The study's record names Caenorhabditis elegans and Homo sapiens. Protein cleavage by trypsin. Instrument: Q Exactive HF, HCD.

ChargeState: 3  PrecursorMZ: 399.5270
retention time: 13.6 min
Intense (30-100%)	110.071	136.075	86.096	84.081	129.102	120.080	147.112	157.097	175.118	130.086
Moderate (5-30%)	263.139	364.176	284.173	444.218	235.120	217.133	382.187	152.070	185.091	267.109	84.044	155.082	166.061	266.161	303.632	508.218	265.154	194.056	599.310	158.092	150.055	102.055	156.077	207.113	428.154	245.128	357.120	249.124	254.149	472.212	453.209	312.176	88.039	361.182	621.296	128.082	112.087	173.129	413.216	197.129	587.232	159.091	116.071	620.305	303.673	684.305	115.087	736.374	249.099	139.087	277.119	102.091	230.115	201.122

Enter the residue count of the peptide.
The peptide is 10 residues long.

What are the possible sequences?
* SPFEHSVEHK (99%)

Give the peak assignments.
147.112 y1 +K, 284.173 y2 +H, 413.216 y3 +E, 207.113 y3 2+, 599.310 y5 +SV, 736.374 y6 +H, 185.091 b2 +SP, 129.102 y1-H2O, 130.086 y1-NH3, 266.161 y2-H2O, 157.097 a2, 453.209 int(EHSV), 84.044 Imm-E-H2O, 84.081 Imm-K-NH3, 102.055 Imm-E, 110.071 Imm-H, 120.080 Imm-F

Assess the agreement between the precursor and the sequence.
The calculated m/z equals 399.5280; accordingly, the error equals -2.5 ppm.